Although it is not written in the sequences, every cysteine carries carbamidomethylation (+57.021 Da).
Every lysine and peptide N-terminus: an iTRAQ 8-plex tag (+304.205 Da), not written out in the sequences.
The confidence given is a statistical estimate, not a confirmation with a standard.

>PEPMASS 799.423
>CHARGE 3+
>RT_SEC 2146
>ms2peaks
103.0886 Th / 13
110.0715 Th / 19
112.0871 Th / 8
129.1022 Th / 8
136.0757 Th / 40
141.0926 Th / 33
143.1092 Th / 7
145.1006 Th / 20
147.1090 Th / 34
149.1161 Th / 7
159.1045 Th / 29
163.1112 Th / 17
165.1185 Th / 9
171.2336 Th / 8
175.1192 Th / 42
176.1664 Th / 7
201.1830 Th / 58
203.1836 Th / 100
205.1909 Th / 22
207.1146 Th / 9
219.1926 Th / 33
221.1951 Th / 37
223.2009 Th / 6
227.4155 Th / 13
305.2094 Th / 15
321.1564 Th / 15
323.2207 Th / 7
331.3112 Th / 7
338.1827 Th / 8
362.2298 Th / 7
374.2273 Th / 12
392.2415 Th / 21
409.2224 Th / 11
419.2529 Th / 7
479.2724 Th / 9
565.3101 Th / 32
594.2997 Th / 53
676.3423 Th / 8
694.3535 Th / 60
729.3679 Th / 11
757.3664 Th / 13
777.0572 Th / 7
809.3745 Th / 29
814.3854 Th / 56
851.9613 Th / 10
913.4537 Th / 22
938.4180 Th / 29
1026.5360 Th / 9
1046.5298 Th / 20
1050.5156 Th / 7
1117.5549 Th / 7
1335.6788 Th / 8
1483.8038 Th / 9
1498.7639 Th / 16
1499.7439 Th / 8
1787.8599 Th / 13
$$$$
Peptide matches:
1. SSDYGVLKEDEGVAYR (confidence 99%)
PTMs: only the fixed ones
Molecular formula: C91[13C]14H166N26[15N]2O35
Matched intensity: 45%
Bonds covered: 14 of 15
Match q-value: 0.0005
Neutral mass: 2395.247 Da
Termini: one end was not made by the enzyme
Interpreted peaks: 112.0871 [immonium R-NH3], 136.0757 [immonium Y], 175.1192 [y1], 305.2094 [cleaved tag], 321.1564 [y2-NH3], 338.1827 [y2], 392.2415 [b1], 409.2224 [y3], 479.2724 [b2], 565.3101 [y5], 594.2997 [b3], 676.3423 [y6-H2O], 694.3535 [y6], 729.3679 [a4], 757.3664 [b4], 809.3745 [y7], 814.3854 [b5], 851.9613 [b10++], 913.4537 [b6], 938.4180 [y8], 1026.5360 [b7], 1483.8038 [y10]

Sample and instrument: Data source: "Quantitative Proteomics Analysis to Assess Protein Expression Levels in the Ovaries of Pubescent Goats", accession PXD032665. Organism(s): Capra hircus. The sample: strain: Anhui white goat; material: ovary; itraq mix: prepubertal and pubertal ovaries. The peptides come from proteins digested with trypsin. Spectra from Q Exactive HF.